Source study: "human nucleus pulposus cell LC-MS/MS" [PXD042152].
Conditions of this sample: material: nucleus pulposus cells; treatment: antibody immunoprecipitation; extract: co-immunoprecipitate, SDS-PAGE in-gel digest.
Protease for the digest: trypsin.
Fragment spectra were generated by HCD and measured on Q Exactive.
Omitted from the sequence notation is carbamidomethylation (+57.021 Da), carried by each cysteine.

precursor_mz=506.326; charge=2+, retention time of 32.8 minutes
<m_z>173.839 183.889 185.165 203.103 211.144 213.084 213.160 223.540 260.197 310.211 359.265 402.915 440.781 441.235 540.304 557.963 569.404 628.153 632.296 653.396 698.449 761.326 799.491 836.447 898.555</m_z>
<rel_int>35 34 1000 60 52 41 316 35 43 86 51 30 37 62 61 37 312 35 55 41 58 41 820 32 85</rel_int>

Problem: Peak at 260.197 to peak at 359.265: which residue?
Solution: The gap equals 99.068 and corresponds to valine (V), which has a residue mass of 99.068.

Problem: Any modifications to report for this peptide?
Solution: No reportable modification.

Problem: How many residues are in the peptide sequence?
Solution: Number of residues: 9.

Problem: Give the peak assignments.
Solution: 260.197 (y2 +LK) | 359.265 (y3 +V) | 569.404 (y5 +PL) | 698.449 (y6 +E) | 799.491 (y7 +T) | 898.555 (y8 +V) | 213.160 (b2 +LV) | 540.304 (b5 +TEP) | 653.396 (b6 +L) | 440.781 (y8-H2O^2) | 185.165 (a2) | 211.144 (internal-PL) | 310.211 (internal-PLV) | 441.235 (internal-TEPL)

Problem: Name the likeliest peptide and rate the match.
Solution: LVTEPLVLK
Match confidence: very strong
Other possibilities: nothing close

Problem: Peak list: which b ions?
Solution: b2, b5 and b6.

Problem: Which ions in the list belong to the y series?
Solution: y2, y3, y5, y6, y7 and y8.

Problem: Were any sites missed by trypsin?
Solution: No.

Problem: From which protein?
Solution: Kinesin-like protein KIF1C (KIF1C, O43896), residues 574 to 582.